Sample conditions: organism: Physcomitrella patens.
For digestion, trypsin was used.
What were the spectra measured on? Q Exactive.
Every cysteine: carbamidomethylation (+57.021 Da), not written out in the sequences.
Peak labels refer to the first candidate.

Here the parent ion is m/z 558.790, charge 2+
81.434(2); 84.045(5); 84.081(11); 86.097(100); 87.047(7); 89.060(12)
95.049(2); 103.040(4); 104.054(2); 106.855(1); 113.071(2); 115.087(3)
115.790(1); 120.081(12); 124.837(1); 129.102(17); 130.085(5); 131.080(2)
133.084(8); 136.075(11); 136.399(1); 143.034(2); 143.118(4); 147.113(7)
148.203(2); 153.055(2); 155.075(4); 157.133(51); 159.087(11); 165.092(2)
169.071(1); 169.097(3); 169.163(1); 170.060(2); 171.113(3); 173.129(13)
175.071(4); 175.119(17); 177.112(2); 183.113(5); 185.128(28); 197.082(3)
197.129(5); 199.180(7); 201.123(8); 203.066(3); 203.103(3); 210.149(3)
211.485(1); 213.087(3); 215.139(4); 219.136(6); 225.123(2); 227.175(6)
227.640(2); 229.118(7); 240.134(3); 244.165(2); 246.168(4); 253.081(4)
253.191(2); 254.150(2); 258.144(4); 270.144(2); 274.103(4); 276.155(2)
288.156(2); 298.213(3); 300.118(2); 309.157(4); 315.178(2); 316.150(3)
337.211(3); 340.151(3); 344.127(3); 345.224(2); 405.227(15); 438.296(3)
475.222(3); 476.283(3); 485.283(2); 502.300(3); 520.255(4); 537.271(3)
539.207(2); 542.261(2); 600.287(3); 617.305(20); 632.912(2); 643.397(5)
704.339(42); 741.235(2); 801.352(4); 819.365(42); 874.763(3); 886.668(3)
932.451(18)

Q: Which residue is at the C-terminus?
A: Arginine [R].

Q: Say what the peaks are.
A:
  175.119 y_1
  405.227 y_3
  520.255 y_4
  617.305 y_5
  309.157 y_5^2
  704.339 y_6
  819.365 y_7
  932.451 y_8
  185.128 b_2
  298.213 b_3
  801.352 y_7-H2O
  157.133 a_2
  175.071 internal DS-CO
  199.180 internal LI-CO
  201.123 internal ID-CO
  203.066 internal DS
  213.087 internal PD
  227.175 internal LI
  229.118 internal ID
  300.118 internal DSP
  316.150 internal IDS
  344.127 internal PDM
  86.097 imm(L/I)
  104.054 imm(M)

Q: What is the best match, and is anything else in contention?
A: ALIDSPDMVR
Assignment confidence: 99%

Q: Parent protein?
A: Large ribosomal subunit protein eL14 domain-containing protein (LOC112277028, A0A7I4CKJ0, Physcomitrium patens), residues 36 to 45 (other genes whose proteins hold it: 1).

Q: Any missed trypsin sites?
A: No, none.